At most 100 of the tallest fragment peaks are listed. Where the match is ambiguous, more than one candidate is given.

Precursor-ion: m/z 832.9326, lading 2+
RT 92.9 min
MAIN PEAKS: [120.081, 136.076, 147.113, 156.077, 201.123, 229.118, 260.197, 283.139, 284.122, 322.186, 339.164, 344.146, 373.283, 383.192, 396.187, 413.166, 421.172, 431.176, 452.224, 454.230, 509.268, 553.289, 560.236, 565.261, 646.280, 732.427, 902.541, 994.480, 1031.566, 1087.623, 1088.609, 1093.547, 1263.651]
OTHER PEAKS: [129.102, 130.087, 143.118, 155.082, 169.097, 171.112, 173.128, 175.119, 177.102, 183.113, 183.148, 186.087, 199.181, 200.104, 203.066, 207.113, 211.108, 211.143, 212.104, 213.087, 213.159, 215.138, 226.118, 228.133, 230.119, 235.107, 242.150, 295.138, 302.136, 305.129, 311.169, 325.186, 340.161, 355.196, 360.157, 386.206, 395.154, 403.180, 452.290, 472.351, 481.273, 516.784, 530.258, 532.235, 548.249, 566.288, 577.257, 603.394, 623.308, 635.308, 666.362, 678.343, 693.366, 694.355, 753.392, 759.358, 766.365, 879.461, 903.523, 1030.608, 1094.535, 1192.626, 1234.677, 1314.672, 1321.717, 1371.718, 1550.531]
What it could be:
* (+27.99)-SIDSFGQAVEMVLIK - 0.70
* S(+27.99)IDSFGQAVEMVLIK - 0.15
Neutral mass: 1663.851 Da
Fragment annotation (top candidate):
413.17 b4-H2O
344.15 b3
229.12 b2
1087.62 y10
120.08 imm(F)
201.12 a2
902.54 y8
431.18 b4
147.11 y1
560.24 b5-H2O
373.28 y3
732.43 y6
260.20 y2
129.10 y1-H2O
472.35 y4
1321.72 y12
130.09 y1-NH3
1030.61 y9
1234.68 y11
603.39 y5
403.18 a4
211.11 b2-H2O
360.16 int VEM

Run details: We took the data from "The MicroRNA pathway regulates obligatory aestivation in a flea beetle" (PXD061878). Species: Psylliodes chrysocephalus. Conditions of this sample: material: whole body, adult females (pool of 4). Digestion was done with trypsin. Spectra from Q Exactive, fragmentation method HCD.